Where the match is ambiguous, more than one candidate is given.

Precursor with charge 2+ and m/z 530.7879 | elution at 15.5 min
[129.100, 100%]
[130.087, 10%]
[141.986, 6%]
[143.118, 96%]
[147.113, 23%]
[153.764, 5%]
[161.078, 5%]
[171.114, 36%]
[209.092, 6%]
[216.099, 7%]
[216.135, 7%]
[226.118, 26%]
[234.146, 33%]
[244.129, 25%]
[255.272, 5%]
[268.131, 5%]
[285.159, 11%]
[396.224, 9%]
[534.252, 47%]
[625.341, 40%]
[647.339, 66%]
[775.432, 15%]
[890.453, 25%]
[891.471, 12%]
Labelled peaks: {"y1": 147.113, "y2": 234.146, "y5": 534.252, "y6": 647.339, "y7": 775.432, "y8": 890.453, "b2": 171.114, "y1-NH3": 130.087, "y2-H2O": 216.135, "b3-H2O": 268.131, "b4-H2O": 396.224, "a2": 143.118, "int(DK)": 244.129, "int(LGN)": 285.159}
Rank 1: AVDKLGNESK
Estimated probability: 99%
Mods: none
Elemental formula: C44H77N13O17
Mass error: +4.9 ppm
Share of listed intensity explained: 66%
Backbone bonds with an ion: 6 of 9
Precursor neutral mass: 1059.561 Da

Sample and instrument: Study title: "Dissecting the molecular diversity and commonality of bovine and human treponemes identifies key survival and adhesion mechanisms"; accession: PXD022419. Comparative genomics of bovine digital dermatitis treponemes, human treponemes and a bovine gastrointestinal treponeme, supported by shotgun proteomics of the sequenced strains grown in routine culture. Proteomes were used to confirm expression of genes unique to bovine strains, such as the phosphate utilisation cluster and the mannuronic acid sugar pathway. Sample details: material: cell pellet. Protein digestion was performed with trypsin. These spectra were measured on Q Exactive.